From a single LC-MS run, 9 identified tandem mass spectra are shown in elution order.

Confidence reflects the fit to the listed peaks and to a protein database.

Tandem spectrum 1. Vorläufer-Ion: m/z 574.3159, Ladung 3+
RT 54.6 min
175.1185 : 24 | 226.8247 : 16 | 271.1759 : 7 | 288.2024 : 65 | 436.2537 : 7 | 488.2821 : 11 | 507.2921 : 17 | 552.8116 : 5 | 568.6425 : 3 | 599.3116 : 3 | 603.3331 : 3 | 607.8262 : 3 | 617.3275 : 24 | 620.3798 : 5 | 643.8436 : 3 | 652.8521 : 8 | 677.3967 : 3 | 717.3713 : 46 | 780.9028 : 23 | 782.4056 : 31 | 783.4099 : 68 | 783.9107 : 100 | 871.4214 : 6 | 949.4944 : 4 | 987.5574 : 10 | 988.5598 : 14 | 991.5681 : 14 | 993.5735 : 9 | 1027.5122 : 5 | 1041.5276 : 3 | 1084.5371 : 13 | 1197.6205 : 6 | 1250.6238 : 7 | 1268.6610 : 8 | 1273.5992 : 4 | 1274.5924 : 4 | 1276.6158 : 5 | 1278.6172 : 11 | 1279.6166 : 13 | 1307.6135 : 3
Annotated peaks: 175.1185 y1; 271.1759 y2-NH3; 288.2024 y2; 436.2537 b1; 488.2821 y4; 507.2921 b2; 552.8116 b8++; 568.6425 p-NH3+++; 599.3116 y5-H2O; 607.8262 y11++; 617.3275 y5; 620.3798 b3; 643.8436 b10-H2O++; 652.8521 b10++; 677.3967 b4; 717.3713 b11++; 871.4214 y7-NH3; 1027.5122 y9-NH3; 1084.5371 y10-NH3; 1197.6205 y11-NH3; 1268.6610 y12-NH3
Candidate: (+304.21)-MALGGVRDEAEIR
Confidence in the match: very strong
Neutral mass: 1719.926 Da

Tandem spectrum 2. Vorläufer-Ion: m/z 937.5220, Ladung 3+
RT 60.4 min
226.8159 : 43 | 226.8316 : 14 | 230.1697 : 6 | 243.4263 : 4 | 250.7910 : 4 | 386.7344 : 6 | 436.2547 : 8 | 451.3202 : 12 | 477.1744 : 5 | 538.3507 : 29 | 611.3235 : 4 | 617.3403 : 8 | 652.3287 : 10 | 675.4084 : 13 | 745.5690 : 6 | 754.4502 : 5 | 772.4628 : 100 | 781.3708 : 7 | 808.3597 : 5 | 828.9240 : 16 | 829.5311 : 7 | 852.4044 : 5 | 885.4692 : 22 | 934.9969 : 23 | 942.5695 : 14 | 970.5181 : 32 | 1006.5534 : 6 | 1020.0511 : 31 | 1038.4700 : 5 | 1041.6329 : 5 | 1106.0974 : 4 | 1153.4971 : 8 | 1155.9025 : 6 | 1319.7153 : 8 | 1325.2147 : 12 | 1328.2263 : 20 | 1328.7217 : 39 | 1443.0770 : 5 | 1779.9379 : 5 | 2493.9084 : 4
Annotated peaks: 386.7344 y4++; 436.2547 b1; 451.3202 y1; 538.3507 y2; 652.3287 b3; 675.4084 y3; 754.4502 y4-H2O; 772.4628 y4; 781.3708 b4; 828.9240 b10++; 829.5311 y10++; 852.4044 b5; 885.4692 b11++; 934.9969 b12++; 942.5695 y6; 970.5181 b13++; 1020.0511 b14++; 1038.4700 b7; 1041.6329 y7; 1153.4971 b8
Candidate: (+304.21)-MTDEAGEDAK(+304.21)LVAVPHSK(+304.21)
Confidence in the match: very strong
Neutral mass: 2809.544 Da

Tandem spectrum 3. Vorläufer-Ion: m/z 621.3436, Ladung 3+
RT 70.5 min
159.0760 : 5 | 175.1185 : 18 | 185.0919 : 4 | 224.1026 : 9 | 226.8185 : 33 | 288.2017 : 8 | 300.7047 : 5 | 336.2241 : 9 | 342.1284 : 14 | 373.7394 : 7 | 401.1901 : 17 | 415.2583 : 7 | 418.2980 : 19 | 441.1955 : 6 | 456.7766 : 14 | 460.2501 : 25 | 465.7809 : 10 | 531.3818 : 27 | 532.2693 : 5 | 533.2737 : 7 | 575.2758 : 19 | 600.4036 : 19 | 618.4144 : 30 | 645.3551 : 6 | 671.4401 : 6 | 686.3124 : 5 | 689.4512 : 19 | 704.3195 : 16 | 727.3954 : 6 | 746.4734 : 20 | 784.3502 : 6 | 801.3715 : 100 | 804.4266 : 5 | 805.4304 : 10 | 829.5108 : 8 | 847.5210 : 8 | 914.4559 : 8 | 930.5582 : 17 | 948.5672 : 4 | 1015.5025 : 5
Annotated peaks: 159.0760 SA internal; 175.1185 y1; 342.1284 PED internal; 401.1901 y7++; 418.2980 b1; 441.1955 PEDV internal; 460.2501 y4; 531.3818 b2; 575.2758 y5; 600.4036 b3-H2O; 618.4144 b3; 671.4401 b4-H2O; 686.3124 y6-H2O; 689.4512 b4; 704.3195 y6; 746.4734 b5; 784.3502 y7-NH3; 801.3715 y7; 829.5108 b6-H2O; 847.5210 b6; 914.4559 y8; 930.5582 b7-H2O; 948.5672 b7; 1015.5025 y9
Candidate: (+304.21)-LISAGTTLPEDVADR
Confidence in the match: very strong
Neutral mass: 1861.009 Da

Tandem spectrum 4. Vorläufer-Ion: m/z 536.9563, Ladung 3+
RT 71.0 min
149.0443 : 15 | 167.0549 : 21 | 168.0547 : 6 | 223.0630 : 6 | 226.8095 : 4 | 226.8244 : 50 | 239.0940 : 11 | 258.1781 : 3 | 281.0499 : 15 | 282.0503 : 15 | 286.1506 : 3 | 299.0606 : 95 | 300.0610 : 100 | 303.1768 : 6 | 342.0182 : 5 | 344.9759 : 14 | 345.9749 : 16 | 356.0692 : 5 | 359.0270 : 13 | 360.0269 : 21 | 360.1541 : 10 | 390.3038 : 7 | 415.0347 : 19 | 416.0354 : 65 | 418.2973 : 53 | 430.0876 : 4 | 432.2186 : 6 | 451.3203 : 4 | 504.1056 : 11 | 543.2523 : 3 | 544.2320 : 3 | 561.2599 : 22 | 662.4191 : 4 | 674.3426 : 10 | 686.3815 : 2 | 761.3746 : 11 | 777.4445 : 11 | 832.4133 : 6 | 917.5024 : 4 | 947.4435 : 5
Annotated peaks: 286.1506 y2-NH3; 303.1768 y2; 360.1541 PFD internal; 390.3038 a1; 418.2973 b1; 432.2186 y3; 543.2523 y4-H2O; 544.2320 y4-NH3; 561.2599 y4; 662.4191 b3; 674.3426 y5; 761.3746 y6; 777.4445 b4; 832.4133 y7; 917.5024 b6-H2O; 947.4435 y8
Candidate: (+304.21)-LPFDASIEEQR
Confidence in the match: very strong
Neutral mass: 1607.847 Da

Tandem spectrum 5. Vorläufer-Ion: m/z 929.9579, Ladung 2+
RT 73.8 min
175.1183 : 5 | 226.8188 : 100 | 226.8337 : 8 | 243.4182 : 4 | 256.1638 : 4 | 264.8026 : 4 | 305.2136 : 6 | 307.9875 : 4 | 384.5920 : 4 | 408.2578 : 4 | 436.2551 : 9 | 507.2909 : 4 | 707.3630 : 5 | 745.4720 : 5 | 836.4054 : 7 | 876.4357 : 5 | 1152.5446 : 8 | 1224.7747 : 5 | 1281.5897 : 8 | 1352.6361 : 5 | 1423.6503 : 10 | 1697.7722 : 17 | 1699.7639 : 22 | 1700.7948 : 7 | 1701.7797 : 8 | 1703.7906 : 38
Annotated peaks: 175.1183 y1; 305.2136 tag ion; 408.2578 a1; 436.2551 b1; 507.2909 b2; 707.3630 b4; 836.4054 b5; 876.4357 y8; 1152.5446 y10; 1281.5897 y11; 1352.6361 y12; 1423.6503 y13
Candidate: (+304.21)-MAAEEFTQAMNGVR
Confidence in the match: very strong
Neutral mass: 1857.901 Da

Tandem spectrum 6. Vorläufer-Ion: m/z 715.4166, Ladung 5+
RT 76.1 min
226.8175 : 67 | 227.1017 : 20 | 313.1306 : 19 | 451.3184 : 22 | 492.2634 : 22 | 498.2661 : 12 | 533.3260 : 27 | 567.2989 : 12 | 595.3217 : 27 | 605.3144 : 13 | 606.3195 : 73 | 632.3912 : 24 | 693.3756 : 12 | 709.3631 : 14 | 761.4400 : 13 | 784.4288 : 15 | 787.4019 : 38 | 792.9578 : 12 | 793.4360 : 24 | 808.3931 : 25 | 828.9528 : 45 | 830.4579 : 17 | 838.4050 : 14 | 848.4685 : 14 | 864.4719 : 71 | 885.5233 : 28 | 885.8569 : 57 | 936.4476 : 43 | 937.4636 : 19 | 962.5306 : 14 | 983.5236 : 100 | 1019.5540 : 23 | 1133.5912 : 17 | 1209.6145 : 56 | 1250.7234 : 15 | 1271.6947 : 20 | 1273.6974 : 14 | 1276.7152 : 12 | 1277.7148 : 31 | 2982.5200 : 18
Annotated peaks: 451.3184 y1; 533.3260 b2; 632.3912 b3; 761.4400 b4; 792.9578 y9++; 830.4579 b5-H2O; 848.4685 b5; 885.5233 y17+++; 885.8569 y17+++ isotope
Candidate: (+304.21)-DLVESAPAALK(+304.21)EGVSK(+304.21)DDAEALK(+304.21)
Confidence in the match: strong
Neutral mass: 3572.047 Da

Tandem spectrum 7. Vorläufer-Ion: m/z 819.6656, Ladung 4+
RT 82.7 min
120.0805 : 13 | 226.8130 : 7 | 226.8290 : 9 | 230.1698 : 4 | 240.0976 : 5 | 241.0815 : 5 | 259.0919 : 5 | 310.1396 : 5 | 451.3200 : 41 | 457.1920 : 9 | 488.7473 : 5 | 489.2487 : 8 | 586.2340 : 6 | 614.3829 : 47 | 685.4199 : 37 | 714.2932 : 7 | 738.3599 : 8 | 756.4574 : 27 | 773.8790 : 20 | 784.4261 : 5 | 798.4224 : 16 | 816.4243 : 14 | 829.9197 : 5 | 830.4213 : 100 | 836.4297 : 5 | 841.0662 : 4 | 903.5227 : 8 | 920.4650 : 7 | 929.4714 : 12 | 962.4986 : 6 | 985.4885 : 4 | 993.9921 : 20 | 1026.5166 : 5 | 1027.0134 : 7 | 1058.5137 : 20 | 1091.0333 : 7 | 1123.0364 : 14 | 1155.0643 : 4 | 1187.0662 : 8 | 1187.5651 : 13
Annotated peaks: 120.0805 Imm-F; 241.0815 EE-H2O internal; 259.0919 EE internal; 451.3200 y1; 457.1920 PTEE internal; 586.2340 PTEEE internal; 614.3829 y2; 685.4199 y3; 714.2932 PTEEEQ internal; 738.3599 b9++; 756.4574 y4; 773.8790 b10++; 830.4213 b11++; 903.5227 y5; 920.4650 b13-H2O++; 929.4714 b13++; 985.4885 b14-NH3++; 993.9921 b14++; 1058.5137 b15++; 1123.0364 b16++; 1187.0662 b17++; 1187.5651 b17++ isotope
Candidate: (+304.21)-TEFLFM(+15.99)DRDALPTEEEQFAAYK(+304.21)
Confidence in the match: very strong
Neutral mass: 3274.633 Da

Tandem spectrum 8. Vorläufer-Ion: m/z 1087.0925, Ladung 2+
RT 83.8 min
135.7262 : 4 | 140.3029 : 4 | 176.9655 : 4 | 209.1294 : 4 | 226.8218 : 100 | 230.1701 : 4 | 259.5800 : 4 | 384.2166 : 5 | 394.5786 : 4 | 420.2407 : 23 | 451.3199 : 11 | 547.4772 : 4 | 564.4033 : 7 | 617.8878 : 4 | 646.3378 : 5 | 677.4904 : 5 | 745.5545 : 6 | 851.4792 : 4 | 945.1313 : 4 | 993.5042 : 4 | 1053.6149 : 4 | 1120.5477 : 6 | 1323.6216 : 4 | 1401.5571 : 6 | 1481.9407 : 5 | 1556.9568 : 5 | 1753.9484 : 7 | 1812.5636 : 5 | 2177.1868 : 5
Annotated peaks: 420.2407 b1; 451.3199 y1; 564.4033 y2; 646.3378 b3; 677.4904 y3; 1053.6149 y6; 1120.5477 b7; 1753.9484 y12
Candidate: (+304.21)-DPEFQAQFNDLLK(+304.21)
Confidence in the match: very strong
Neutral mass: 2172.170 Da

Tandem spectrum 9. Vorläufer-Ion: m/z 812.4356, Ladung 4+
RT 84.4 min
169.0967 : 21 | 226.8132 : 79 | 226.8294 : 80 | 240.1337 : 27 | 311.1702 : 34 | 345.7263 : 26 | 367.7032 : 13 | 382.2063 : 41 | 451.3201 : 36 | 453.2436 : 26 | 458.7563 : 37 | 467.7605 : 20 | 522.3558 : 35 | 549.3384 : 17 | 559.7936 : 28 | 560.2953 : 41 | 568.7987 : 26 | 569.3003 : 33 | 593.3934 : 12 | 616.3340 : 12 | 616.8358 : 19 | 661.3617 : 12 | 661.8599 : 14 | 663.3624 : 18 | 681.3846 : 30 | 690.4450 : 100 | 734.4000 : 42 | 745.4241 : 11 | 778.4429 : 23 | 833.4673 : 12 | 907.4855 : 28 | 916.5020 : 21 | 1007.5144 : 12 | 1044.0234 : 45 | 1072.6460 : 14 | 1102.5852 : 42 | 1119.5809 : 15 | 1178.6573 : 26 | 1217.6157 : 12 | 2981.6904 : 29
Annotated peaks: 451.3201 y1; 663.3624 b4; 734.4000 b5; 833.4673 b6; 916.5020 b7-H2O; 1044.0234 y15++; 1178.6573 y7
Candidate: (+304.21)-DSVGAVTLIPEDETVTHPIMAWEK(+304.21)
Confidence in the match: strong
Neutral mass: 3245.713 Da
Further peaks fit a co-eluting peptide: (+304.21)-MITGAEQTIAVVNAQEEEVAAAPAAAAAPAAAAPAAK(+304.21)/5 at m/z 811.64, with 522.3558 y2; 549.3384 b2; 593.3934 y3; 690.4450 y4; 778.4429 b5; 907.4855 b6

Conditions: Proteolysis: trypsin. Instrument for these spectra: Orbitrap Fusion Lumos.